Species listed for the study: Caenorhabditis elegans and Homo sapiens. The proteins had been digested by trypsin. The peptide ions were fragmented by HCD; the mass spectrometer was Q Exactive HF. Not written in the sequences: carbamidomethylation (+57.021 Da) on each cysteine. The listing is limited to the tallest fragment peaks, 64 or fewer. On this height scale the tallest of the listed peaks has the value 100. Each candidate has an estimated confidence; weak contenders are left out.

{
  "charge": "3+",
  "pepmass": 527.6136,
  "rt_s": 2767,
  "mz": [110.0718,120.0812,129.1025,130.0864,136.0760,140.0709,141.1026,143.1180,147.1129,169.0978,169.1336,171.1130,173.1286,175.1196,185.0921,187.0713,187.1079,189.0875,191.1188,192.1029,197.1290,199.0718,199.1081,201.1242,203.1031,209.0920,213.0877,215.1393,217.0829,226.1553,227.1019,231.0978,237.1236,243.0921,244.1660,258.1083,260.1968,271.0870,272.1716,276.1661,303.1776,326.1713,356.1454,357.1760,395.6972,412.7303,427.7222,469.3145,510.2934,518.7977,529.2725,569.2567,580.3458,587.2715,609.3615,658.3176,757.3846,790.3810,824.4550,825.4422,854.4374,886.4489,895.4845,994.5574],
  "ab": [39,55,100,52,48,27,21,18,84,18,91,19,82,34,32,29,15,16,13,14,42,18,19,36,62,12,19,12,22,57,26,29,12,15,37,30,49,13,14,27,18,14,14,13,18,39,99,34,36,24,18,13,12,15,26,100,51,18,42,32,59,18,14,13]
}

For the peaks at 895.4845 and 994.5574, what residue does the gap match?
It works out to 99.0729, which fits valine (V) (residue mass 99.0684).

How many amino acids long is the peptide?
It contains 15 residues.

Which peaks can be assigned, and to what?
mz,ion
129.10,y1-18
130.09,y1-17
147.11,y1
203.10,a2
213.09,b2-18
226.16,y2-18
231.10,b2
244.17,y2
258.11,GEA internal
356.15,PEE internal
357.18,GEAV internal
412.73,y7(2+)
469.31,y4
569.26,b6-18
580.35,y5-18
587.27,b6
824.46,y7
854.44,b9
895.48,y8
994.56,y9

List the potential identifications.
TEGEAVVAPEEPKPK
ID confidence: 99%